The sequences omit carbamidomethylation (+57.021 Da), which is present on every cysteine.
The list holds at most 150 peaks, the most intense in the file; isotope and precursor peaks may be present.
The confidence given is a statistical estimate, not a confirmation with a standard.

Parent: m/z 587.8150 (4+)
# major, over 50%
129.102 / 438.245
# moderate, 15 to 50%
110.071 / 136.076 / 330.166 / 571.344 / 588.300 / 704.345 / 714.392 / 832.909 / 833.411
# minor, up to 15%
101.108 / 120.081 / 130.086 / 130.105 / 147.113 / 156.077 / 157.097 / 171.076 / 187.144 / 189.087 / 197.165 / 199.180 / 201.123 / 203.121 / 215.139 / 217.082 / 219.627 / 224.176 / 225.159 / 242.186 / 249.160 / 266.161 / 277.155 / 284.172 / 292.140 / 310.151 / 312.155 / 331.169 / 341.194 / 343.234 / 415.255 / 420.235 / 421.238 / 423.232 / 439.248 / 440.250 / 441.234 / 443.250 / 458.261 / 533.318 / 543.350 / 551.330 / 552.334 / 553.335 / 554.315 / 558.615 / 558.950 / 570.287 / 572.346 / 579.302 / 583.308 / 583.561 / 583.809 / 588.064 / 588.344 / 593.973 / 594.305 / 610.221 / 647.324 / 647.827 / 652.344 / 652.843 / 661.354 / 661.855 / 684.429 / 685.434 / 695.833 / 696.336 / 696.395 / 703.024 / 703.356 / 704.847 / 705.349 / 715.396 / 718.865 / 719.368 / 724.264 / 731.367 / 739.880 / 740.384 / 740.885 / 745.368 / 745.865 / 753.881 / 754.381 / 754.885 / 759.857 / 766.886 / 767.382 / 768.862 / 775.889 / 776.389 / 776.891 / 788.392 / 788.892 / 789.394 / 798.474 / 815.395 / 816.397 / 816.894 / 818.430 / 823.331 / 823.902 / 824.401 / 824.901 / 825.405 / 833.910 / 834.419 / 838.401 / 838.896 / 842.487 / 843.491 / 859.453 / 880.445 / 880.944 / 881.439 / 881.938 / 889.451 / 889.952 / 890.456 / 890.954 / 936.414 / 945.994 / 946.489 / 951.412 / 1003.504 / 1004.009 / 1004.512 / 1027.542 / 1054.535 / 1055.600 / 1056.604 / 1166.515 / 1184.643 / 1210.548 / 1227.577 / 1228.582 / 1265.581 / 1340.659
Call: KLTDIINNDHENVKYLPGHK
Estimated confidence: 99%
Formula: C104H166N30O32; Calculated monoisotopic mass: 2347.2284 Da; Share of listed intensity explained: 80%; Organism: Homo sapiens; Observed mass: 2347.231 Da; Residues whose order the peaks leave open: K1-L2
Assigned peaks: a1 101.108; imm H 110.071; y1-H2O 129.102; y1-NH3 130.086; y1-H2O iso1 130.105; imm Y 136.076; y1 147.113; int LT-CO 187.144; int TD-CO 189.087; int LT 215.139; int TD 217.082; y4++ 219.627; b2-H2O 224.176; b2-NH3 225.159; b2 242.186; int YL-CO 249.160; y2-H2O 266.161; int YL 277.155; y2 284.172; int PGH 292.140; int LTD-H2O 312.155; int LTD 330.166; int LTD iso1 331.169; y3 341.194; b3 343.234; y4-H2O 420.235; y4-H2O iso1 421.238; y4 438.245; y4 iso1 439.248; y4 iso2 440.250; y11+++ 441.234; int LTDI 443.250; b4 458.261; a5 543.350; y5 551.330; y5 iso1 552.334; b5-H2O 553.335; b5-NH3 554.315; b5 571.344; b5 iso1 572.346; parent-H2O++++ 583.308; parent-NH3++++ 583.561; parent-NH3++++ iso1 583.809; b11++ 647.324; b11++ iso1 647.827; y11-H2O++ 652.344; y11-NH3++ 652.843; y11++ 661.354; y11++ iso1 661.855; b6 684.429; b6 iso1 685.434; b12-NH3++ 695.833; b12-NH3++ iso1 696.336; y18+++ 703.024; y18+++ iso1 703.356; b12++ 704.345; b12++ iso1 704.847; b12++ iso2 705.349; y6 714.392; y6 iso1 715.396; y12++ 718.865; y12++ iso1 719.368; b13-NH3++ 745.368; b13-NH3++ iso1 745.865; b13++ 753.881; b13++ iso1 754.381; b13++ iso2 754.885; y13-H2O++ 766.886; y13-NH3++ 767.382; y13++ 775.889; y13++ iso1 776.389; y13++ iso2 776.891; b7 798.474; y14-H2O++ 823.902; y14-NH3++ 824.401; y14-NH3++ iso1 824.901; y14-NH3++ iso2 825.405; y14++ 832.909; y14++ iso1 833.411; y14++ iso2 833.910; y14++ iso3 834.419; y7 842.487; y7 iso1 843.491; y15-H2O++ 880.445; y15-NH3++ 880.944; y15-NH3++ iso1 881.439; y15-NH3++ iso2 881.938; y15++ 889.451; y15++ iso1 889.952; y15++ iso2 890.456; y15++ iso3 890.954; y16++ 945.994; y16++ iso1 946.489; y17++ 1003.504; y17++ iso1 1004.009; y17++ iso2 1004.512; b9 1027.542; y9 1055.600; y9 iso1 1056.604; y10 1184.643

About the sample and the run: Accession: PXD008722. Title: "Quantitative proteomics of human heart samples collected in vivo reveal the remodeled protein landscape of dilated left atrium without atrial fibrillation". The sample was prepared from Homo sapiens. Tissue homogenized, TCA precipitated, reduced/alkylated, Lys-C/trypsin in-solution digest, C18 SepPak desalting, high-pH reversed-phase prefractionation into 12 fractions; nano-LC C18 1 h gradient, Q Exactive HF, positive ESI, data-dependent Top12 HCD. Digestion was done with trypsin. Fragmentation mode: HCD.